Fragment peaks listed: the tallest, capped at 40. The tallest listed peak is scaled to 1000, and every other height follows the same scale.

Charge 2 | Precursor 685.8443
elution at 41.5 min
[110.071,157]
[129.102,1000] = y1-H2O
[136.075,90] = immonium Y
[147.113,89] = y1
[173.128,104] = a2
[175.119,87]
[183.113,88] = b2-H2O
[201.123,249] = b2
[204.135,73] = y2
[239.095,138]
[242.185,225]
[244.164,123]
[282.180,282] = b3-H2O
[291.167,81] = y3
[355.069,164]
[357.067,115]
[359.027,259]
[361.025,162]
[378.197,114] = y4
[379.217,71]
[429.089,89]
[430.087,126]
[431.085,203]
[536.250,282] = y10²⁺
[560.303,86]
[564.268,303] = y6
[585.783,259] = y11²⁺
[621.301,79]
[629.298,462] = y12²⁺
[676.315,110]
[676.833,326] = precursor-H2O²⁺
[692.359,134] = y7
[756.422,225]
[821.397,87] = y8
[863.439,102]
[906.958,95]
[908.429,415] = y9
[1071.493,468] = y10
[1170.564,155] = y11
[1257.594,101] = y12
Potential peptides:
* ISVYSEKGESSGK - firm
Modified residues: none
Molecular formula: C58H95N15O23
Error: +1.1 ppm
Cleavages seen: 11 of 12
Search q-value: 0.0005
Observed mass: 1369.674 Da
Termini: one end was not made by the enzyme
Residues whose order the peaks leave open: G8-E9

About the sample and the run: Species in the dataset: Homo sapiens and Mus musculus. Protein cleavage by trypsin. Note that the instrument was Q Exactive.